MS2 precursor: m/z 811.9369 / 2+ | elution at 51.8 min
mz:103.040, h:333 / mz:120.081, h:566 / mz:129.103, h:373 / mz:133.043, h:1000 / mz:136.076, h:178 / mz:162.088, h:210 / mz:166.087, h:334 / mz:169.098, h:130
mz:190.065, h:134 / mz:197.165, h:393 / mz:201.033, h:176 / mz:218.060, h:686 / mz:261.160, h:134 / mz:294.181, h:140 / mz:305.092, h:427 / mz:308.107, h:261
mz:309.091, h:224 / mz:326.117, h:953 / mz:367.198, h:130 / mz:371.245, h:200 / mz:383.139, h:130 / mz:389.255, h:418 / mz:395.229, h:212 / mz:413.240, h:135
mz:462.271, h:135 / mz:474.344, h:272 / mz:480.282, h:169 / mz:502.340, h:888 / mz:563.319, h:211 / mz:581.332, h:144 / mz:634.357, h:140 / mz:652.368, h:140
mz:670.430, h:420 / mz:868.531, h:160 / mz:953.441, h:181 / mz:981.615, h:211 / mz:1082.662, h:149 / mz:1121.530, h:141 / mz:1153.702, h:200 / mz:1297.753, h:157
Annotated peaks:
- 166.087: y1
- 326.117: y2
- 383.139: y3
- 953.441: y9
- 1121.530: y11
- 389.255: b3
- 502.340: b4
- 670.430: b6
- 868.531: b8
- 981.615: b9
- 1082.662: b10
- 1153.702: b11
- 1297.753: b13
- 308.107: y2-H2O
- 371.245: b3-H2O
- 474.344: a4
- 169.098: internal PA
- 190.065: internal GC(cam)-CO
- 218.060: internal GC(cam)
- 261.160: internal FI
- 305.092: internal SGC(cam)
- 367.198: internal PAPT
- 413.240: internal PTLT
- 480.282: internal PAPTL
- 581.332: internal PAPTLT
- 120.081: imm. F
- 133.043: imm. C(cam)
Best candidate: KFILPAPTLTASGC(cam)F [confident, 99%]
Modifications: carbamidomethylation on C14
Elemental formula: C76H119N17O20S
Monoisotopic mass: 1621.8538 Da
Backbone bonds with an ion: 10 of 14
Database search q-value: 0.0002
Residues whose order the peaks leave open: K1-I3, P5-A6, P7-T8

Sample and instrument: The analysed material came from Macrostomum lignano. Proteolytic enzyme: Lys-N. Instrument and fragmentation method: Q Exactive, HCD.